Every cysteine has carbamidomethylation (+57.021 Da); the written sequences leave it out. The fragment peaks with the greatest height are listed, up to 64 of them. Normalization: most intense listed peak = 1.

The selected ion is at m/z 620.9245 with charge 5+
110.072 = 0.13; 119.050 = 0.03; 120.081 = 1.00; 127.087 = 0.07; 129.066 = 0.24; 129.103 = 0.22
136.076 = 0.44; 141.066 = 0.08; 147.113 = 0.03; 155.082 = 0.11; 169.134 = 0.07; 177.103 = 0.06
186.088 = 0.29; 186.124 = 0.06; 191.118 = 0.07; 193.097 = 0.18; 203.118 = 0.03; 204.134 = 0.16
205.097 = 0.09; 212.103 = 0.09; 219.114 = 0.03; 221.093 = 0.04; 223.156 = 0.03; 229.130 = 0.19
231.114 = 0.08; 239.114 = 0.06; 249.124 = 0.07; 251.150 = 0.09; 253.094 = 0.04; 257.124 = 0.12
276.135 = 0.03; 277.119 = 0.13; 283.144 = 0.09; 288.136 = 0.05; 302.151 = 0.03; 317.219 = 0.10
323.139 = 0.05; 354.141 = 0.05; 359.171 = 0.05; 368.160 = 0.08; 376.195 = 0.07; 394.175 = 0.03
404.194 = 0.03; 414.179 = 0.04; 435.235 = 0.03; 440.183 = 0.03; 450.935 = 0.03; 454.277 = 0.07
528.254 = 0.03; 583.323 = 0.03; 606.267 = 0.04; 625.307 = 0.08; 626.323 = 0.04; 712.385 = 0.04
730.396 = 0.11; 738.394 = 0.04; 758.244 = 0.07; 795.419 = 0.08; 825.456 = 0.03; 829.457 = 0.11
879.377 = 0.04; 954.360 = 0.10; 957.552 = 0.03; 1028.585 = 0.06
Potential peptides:
1) GAGAFGYFEVTHDITKYSKAKVFEHIGK (90%)
Theoretical neutral mass: 3099.5818 Da
Error: +1.4 ppm
Bonds covered: 12 of 27
Source protein: Catalase (CAT, P04040)
Position in protein: 78-105
Precursor neutral mass: 3099.586 Da
What each peak is: imm F (120.081); imm Y (136.076); b3 (186.088); b2 (129.066); y1-H2O (129.103); a4 (229.130); int GY-CO (193.097); y2 (204.134); imm H (110.072); int FE (277.119); b4 (257.124); y7 (829.457); y3 (317.219); int FG (205.097); int HI (251.150); int FGY (368.160); int FE-CO (249.124); a5 (376.195); y4 (454.277); int AF-CO (191.118); y2-H2O (186.124); int FG-CO (177.103); b4-H2O (239.114); y9 (1028.585); int THD (354.141); int FEH (414.179); int GY (221.093); b7-H2O (606.267); int HD (253.094); y6-H2O (712.385); y1 (147.113); int GAF (276.135); y8 (957.552); y5 (583.323); int YFE (440.183); int AF (219.114); b5 (404.194); int HI-CO (223.156)

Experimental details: Biological source: Homo sapiens. The proteins were cleaved with trypsin. Fragmentation = HCD.